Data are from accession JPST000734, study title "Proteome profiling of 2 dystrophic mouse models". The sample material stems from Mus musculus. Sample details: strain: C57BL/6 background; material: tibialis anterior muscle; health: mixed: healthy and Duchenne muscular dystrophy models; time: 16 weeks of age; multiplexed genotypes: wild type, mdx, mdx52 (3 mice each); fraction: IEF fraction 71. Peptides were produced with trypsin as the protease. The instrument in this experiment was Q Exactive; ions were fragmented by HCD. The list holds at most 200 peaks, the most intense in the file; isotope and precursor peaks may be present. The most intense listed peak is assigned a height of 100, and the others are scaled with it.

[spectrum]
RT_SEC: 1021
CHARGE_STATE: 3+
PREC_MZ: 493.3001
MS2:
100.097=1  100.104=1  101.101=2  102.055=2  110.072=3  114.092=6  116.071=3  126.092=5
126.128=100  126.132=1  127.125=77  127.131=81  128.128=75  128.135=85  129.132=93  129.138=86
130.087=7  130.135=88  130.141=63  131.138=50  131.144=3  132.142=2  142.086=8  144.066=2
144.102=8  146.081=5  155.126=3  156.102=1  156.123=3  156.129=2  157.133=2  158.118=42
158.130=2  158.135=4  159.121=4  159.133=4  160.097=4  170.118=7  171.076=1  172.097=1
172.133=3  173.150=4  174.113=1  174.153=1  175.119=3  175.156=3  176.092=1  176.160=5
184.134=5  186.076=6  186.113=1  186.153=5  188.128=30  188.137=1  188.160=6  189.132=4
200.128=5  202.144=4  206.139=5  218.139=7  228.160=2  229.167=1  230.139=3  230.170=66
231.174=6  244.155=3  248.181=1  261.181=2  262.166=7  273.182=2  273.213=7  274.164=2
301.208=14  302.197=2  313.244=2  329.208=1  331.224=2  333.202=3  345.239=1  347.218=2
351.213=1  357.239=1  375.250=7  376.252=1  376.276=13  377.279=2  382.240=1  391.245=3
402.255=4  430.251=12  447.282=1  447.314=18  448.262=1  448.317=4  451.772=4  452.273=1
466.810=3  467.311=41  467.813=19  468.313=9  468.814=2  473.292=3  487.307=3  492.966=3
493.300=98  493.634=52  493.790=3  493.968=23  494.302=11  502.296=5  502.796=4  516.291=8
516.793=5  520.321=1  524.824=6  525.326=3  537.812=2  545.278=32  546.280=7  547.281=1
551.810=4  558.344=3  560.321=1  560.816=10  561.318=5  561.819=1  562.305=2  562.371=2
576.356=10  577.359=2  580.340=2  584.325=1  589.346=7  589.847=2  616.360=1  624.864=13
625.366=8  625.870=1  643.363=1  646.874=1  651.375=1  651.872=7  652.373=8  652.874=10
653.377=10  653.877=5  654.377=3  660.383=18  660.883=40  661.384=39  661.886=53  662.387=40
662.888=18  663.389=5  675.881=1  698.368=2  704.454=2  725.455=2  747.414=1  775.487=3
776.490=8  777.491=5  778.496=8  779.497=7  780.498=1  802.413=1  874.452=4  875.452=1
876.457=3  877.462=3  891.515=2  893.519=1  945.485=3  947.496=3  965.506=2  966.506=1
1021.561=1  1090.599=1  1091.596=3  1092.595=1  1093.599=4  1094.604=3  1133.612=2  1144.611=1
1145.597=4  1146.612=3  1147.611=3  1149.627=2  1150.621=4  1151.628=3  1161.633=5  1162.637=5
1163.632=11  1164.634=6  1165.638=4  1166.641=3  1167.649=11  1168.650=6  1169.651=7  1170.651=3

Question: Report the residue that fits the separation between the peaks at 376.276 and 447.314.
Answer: The residue mass of alanine (A) is 71.037, which matches the gap of 71.038.

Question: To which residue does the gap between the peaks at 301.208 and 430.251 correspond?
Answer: The gap equals 129.043 and corresponds to glutamate (E), which has a residue mass of 129.043.

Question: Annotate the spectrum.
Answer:
376.276,y1 +K[+229.1629]
447.314,y2 +A
576.356,y3 +E
467.311,y4²⁺ +K[+229.1629]
524.824,y5²⁺ +D
589.346,y6²⁺ +E
301.208,b1 +[+229.1629]-A
430.251,b2 +E
545.278,b3 +D
451.772,b4²⁺ +K[+229.1629]
516.291,b5²⁺ +E
551.810,b6²⁺ +A
558.344,y3-H2O
580.340,y6-H2O²⁺
273.213,a1
402.255,a2
493.300,prec³⁺
102.055,imm E
230.170,tag ion
126.128,reporter
126.132,reporter
127.125,reporter
127.131,reporter
128.128,reporter
128.135,reporter
129.132,reporter
129.138,reporter
130.135,reporter
130.141,reporter
131.138,reporter
131.144,reporter
132.142,reporter 13C
231.174,tag ion 13C
377.279,y1 13C
448.317,y2 13C
452.273,b4²⁺ 13C
467.813,y4²⁺ 13C
468.313,y4²⁺ 13C2
468.814,y4²⁺ 13C3
493.634,prec³⁺ 13C
493.968,prec³⁺ 13C2
494.302,prec³⁺ 13C3
516.793,b5²⁺ 13C
525.326,y5²⁺ 13C
546.280,b3 13C
547.281,b3 13C2
577.359,y3 13C
589.847,y6²⁺ 13C

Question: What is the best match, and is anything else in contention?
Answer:
  [+229.1629]-AEDK[+229.1629]EAK[+229.1629] (99%)